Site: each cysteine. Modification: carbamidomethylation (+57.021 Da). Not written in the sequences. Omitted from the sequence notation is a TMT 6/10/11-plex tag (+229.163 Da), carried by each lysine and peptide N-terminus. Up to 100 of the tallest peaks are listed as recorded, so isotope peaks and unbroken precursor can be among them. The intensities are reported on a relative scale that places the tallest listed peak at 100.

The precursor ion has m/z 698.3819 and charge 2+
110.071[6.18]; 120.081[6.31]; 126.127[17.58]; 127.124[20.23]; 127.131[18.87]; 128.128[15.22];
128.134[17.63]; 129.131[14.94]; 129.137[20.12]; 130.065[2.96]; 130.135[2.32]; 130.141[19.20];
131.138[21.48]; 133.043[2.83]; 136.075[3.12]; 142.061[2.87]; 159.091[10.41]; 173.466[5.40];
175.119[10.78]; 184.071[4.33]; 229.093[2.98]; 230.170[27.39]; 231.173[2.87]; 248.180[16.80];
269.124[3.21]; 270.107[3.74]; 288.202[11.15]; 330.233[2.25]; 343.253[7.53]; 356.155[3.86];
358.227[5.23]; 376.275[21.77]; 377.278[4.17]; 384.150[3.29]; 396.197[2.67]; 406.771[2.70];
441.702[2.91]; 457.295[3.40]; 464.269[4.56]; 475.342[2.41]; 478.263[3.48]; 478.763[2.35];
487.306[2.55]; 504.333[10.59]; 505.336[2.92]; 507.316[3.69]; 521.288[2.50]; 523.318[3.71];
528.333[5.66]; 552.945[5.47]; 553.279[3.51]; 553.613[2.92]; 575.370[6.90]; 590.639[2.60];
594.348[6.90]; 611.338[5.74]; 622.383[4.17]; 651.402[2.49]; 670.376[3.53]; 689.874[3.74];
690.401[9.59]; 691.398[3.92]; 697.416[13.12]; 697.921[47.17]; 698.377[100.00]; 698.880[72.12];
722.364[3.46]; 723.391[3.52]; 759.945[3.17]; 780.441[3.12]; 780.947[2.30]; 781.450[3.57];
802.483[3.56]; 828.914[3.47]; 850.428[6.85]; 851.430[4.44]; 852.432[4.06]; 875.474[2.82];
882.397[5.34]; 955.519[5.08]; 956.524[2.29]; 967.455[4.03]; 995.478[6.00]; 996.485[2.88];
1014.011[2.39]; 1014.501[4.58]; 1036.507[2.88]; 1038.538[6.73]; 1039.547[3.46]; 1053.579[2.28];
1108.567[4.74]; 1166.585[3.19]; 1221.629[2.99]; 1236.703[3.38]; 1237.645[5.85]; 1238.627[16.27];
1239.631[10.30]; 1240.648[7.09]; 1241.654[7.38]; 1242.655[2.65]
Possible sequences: {"QYSNCLILR": 0.99}
Chemical formula: C58[13C]4H103N16[15N]O17S
Theoretical neutral mass: 1394.7543 Da
Mass error: -3.6 ppm
Backbone bonds with an ion: 7 of 8
Organism: Chaetomium thermophilum
Observed mass: 1394.749 Da
Fragment annotation: {"126.127": "reporter", "127.124": "reporter", "127.131": "reporter", "128.128": "reporter", "128.134": "reporter", "129.131": "reporter", "129.137": "reporter", "130.135": "reporter", "130.141": "reporter", "131.138": "reporter", "133.043": "imm. C(cam)", "136.075": "imm. Y", "175.119": "y1", "230.170": "tag ion", "231.173": "tag ion iso1", "288.202": "y2", "330.233": "a1", "358.227": "b1", "521.288": "b2", "689.874": "precursor-NH3^2+", "722.364": "b4", "875.474": "y7", "882.397": "b5", "995.478": "b6", "996.485": "b6 iso1", "1038.538": "y8", "1039.547": "y8 iso1", "1108.567": "b7"}

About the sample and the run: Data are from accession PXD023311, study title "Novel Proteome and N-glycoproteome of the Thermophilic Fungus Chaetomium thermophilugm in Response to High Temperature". The sample analysed here came from Thermochaetoides thermophila. Experimental condition: strain: CGMCC 3.17990; material: mycelium; medium: CCM medium; time: 3 days growth; temperature: 30, 50 and 55 °C mixed in one TMT set; fraction: 5. The proteins underwent trypsin digestion. Peptides were fragmented with HCD and the spectra were recorded on Q Exactive Plus.